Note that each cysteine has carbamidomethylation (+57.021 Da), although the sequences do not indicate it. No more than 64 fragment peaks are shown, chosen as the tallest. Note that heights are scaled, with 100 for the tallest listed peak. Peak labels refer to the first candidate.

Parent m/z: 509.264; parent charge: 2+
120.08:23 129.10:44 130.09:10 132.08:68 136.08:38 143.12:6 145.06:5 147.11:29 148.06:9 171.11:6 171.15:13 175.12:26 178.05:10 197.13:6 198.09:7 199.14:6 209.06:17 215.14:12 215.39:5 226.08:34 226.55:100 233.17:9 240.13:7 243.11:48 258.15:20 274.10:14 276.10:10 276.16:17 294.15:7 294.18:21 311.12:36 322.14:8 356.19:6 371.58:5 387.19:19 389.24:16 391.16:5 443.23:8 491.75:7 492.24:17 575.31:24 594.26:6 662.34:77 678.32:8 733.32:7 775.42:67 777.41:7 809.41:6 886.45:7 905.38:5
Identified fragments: y6 (662.34); y7 (775.42); b2 (243.11); y1-H2O (129.10); b2-NH3 (226.08); y1 (147.11); y5 (575.31); y2-H2O (258.15); int LSGE (387.19); y2 (276.16); y3 (389.24); int SGE (274.10); y1-NH3 (130.09); y8-H2O 2+ (443.23); y8-NH3 (886.45); b3 (356.19)
Shortlist:
1. NQLSGEIEK | 0.99
Modified residues: none; Molecular formula: C42H72N12O17; Calculated monoisotopic mass: 1016.5138 Da; Explained intensity: 45%; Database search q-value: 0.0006; Residues whose order the peaks leave open: N1-Q2, G5-E6

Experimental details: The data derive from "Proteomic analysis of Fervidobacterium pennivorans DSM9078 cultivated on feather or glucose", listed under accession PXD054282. Organism(s): Fervidobacterium pennivorans DSM 9078. Sample details: strain: DSM 9078; genome: CP003260. The protease here was trypsin. Measured on Orbitrap Exploris 480.